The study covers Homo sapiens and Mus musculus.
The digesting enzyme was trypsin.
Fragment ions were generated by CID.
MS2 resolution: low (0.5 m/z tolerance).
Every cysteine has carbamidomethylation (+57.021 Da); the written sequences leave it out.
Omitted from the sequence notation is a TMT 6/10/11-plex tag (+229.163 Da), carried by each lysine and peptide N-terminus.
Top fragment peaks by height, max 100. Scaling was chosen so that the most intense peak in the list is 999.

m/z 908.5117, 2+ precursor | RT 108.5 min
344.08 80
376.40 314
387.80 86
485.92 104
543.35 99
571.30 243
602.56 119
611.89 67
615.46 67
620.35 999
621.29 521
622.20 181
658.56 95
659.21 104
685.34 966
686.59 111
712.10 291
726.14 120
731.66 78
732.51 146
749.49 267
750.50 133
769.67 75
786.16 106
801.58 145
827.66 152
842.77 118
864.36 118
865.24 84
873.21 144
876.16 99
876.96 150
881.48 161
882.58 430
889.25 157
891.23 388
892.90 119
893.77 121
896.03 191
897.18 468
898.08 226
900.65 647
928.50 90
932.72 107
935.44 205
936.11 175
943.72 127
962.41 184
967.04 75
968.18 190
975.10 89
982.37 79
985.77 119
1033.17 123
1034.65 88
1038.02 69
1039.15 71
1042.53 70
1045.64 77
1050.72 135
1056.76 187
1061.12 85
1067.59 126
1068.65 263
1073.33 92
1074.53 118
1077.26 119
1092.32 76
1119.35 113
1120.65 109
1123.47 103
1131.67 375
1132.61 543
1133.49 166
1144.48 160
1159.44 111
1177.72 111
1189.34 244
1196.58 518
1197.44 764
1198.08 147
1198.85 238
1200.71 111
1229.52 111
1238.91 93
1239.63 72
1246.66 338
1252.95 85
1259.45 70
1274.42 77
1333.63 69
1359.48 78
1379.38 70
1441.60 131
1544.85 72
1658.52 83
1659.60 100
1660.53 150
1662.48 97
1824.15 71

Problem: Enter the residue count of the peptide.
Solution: 11 residues.

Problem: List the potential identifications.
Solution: NNLNPVWEPFK [very high]

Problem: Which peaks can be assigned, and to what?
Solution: 344.08 -> b1; 376.40 -> y1; 543.35 -> a3; 571.30 -> b3; 620.35 -> y3; 621.29 -> y3 13C; 685.34 -> b4; 749.49 -> y4; 750.50 -> y4 13C; 864.36 -> b6-NH3; 865.24 -> b6-NH3 13C; 881.48 -> b6; 935.44 -> y5; 1034.65 -> y6; 1067.59 -> b7; 1131.67 -> y7; 1196.58 -> b8

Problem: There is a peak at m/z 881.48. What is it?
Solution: At m/z 881.48: b6, corresponding to the first 6 residues (NNLNPV), charge 1+.

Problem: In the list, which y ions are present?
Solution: y1, y3, y4, y5, y6 and y7.